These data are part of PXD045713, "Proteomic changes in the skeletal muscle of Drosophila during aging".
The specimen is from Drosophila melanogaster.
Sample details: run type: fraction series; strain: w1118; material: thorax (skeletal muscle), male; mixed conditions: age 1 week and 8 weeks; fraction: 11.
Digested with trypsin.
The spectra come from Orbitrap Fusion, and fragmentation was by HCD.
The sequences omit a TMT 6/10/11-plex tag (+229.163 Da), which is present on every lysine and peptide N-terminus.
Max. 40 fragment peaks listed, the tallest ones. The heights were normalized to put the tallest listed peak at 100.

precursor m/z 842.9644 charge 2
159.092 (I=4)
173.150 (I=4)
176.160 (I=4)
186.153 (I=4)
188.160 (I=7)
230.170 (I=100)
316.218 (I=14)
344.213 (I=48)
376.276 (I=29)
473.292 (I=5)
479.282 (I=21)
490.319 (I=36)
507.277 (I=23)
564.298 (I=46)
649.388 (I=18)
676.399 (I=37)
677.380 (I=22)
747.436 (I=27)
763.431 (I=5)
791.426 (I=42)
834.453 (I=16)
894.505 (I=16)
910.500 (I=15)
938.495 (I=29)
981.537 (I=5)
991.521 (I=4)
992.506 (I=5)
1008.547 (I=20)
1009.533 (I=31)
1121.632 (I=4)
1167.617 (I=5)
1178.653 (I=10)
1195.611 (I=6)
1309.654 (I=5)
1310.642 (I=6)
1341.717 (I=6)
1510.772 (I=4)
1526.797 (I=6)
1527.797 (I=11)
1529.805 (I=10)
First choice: NYGINFAWNK, probability 99%
Modified residues: only the fixed ones; Molecular formula: C74[13C]8H119N17[15N]2O19; Matched intensity: 92%; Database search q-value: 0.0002; Taxon: Drosophila melanogaster; Precursor neutral mass: 1683.914 Da
Ion assignments: immonium W at 159.092 | whole tag at 230.170 | a(1) at 316.218 | b(1) at 344.213 | y(1) at 376.276 | y(2)-NH3 at 473.292 | a(2) at 479.282 | y(2) at 490.319 | b(2) at 507.277 | b(3) at 564.298 | a(4) at 649.388 | y(3) at 676.399 | b(4) at 677.380 | y(4) at 747.436 | a(5) at 763.431 | b(5) at 791.426 | parent-NH3^2 at 834.453 | y(5) at 894.505 | a(6) at 910.500 | b(6) at 938.495 | a(7) at 981.537 | b(7)-H2O at 991.521 | b(7)-NH3 at 992.506 | y(6) at 1008.547 | b(7) at 1009.533 | y(7) at 1121.632 | a(8) at 1167.617 | y(8) at 1178.653 | b(8) at 1195.611 | b(9) at 1309.654 | y(9) at 1341.717